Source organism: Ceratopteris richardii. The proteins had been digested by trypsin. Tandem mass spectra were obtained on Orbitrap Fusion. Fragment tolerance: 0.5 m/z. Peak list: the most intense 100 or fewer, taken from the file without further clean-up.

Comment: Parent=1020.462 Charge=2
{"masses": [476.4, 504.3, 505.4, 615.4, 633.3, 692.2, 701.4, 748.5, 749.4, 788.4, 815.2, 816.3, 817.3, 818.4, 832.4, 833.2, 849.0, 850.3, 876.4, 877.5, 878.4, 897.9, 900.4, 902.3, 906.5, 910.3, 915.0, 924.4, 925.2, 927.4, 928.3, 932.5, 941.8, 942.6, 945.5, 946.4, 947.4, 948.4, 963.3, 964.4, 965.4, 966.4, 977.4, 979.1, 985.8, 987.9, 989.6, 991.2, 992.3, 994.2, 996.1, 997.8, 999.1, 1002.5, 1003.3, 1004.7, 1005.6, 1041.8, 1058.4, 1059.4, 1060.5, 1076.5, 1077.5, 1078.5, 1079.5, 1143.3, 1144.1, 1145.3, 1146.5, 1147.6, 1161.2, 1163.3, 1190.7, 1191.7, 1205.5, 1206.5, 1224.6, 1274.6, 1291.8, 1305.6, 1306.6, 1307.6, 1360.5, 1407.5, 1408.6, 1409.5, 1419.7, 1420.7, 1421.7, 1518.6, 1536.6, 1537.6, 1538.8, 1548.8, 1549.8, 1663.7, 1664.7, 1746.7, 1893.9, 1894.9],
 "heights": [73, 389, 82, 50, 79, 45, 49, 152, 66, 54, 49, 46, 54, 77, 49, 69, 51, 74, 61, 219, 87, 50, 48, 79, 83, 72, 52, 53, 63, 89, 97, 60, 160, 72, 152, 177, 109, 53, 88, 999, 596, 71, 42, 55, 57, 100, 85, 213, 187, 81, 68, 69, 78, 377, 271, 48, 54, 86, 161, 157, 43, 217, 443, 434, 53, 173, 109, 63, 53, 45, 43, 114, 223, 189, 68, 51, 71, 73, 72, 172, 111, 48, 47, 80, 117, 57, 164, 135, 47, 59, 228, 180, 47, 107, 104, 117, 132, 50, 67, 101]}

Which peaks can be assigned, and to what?
- y4, 504.3
- y4 13C, 505.4
- y5-18, 615.4
- y5, 633.3
- y6, 748.5
- y6 13C, 749.4
- b8-17, 833.2
- b8, 850.3
- y7, 877.5
- y7 13C, 878.4
- y15^2+, 897.9
- b9-18, 945.5
- b9-17, 946.4
- b9, 963.3
- y8, 964.4
- y8 13C, 965.4
- b10-18, 1058.4
- b10, 1076.5
- y9, 1077.5
- y10, 1190.7
- y10 13C, 1191.7
- b12-18, 1274.6
- y11, 1305.6
- y11 13C, 1306.6
- b13, 1407.5
- y12, 1419.7
- y12 13C, 1420.7
- b14-18, 1518.6
- b14, 1536.6
- b14 13C, 1537.6
- y13, 1548.8
- y13 13C, 1549.8
- y14, 1663.7
- y14 13C, 1664.7
- b16, 1746.7
- b17, 1893.9

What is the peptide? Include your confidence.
{"SASMDENDLLSEDEPLFK": 0.99}

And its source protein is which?
Blue (type 1) copper domain-containing protein (KP509_03G063600, A0A8T2V3I3), residues 136 to 153.

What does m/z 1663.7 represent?
m/z 1663.7 is assigned as y14, that is, the last 14 residues (DENDLLSEDEPLFK), charge 1+.